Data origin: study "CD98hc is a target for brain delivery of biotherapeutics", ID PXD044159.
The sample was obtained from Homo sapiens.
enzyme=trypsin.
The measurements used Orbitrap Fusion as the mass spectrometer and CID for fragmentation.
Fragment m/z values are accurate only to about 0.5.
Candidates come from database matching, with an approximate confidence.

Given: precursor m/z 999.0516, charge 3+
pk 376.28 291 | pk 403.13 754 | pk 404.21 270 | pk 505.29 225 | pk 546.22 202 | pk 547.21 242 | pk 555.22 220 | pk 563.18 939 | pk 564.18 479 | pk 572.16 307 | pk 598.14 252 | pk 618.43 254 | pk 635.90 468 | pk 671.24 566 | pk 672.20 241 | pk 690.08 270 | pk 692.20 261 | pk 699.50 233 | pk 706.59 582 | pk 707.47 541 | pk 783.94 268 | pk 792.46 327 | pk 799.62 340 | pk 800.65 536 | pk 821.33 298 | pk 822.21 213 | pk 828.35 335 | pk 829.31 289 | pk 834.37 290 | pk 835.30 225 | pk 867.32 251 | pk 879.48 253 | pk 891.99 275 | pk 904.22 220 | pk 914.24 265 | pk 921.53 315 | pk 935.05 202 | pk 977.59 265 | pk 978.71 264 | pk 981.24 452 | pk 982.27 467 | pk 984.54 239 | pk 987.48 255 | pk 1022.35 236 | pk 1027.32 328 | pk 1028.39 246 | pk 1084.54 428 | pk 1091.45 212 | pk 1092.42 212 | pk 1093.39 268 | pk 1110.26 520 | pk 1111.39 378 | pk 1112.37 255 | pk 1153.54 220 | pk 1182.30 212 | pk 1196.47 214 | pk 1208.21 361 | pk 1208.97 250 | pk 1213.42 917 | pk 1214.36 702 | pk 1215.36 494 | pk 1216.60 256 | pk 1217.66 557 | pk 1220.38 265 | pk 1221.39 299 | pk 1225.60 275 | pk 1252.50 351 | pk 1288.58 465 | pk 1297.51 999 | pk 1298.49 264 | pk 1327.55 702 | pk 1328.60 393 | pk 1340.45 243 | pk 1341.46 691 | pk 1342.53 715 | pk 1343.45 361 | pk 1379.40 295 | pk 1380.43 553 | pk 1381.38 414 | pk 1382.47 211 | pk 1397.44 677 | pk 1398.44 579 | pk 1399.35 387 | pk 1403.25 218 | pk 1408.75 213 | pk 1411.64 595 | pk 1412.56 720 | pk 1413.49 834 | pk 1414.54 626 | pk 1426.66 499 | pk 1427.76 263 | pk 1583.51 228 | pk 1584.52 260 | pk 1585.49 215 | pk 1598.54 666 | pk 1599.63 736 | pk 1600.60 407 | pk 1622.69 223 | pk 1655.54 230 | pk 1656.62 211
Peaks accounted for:
- y4, 563.18
- b8, 1213.42
- y3, 403.13
- b12+i, 1599.63
- b11, 1412.56
- b10+i, 1342.53
- b8+i, 1214.36
- b10, 1341.46
- y11, 1397.44
- b12, 1598.54
- b11^2, 706.59
- y11+i, 1398.44
- y8, 1110.26
- y7, 981.24
- y8+i, 1111.39
- b12^2, 799.62
- b6, 1027.32
- y12^2, 792.46
- y9-H2O, 1221.39
- y6, 821.33
- y11-H2O, 1379.40
- y15^2, 891.99
- y3+i, 404.21
- y5, 692.20
- y12+i, 1584.52
- b5, 867.32
- b6+i, 1028.39
- y10, 1340.45
- b3, 547.21
- y11^2, 699.50
- b13, 1655.54
- y12, 1583.51
- b13+i, 1656.62
Leading candidate: [TMT6plex]-MDAC[Carbamidomethyl]C[Carbamidomethyl]C[Carbamidomethyl]SVGAAWGTEEC[Carbamidomethyl]EEC[Carbamidomethyl]PMR
Confidence: confident, 99%
Modifications: a TMT 6/10/11-plex tag on the N-terminus, carbamidomethylation on C4, carbamidomethylation on C5, carbamidomethylation on C6, carbamidomethylation on C17 and carbamidomethylation on C20 | Error: -2.5 ppm | Share of listed intensity explained: 39% | Bond coverage: 14 of 22 | Taxon: Homo sapiens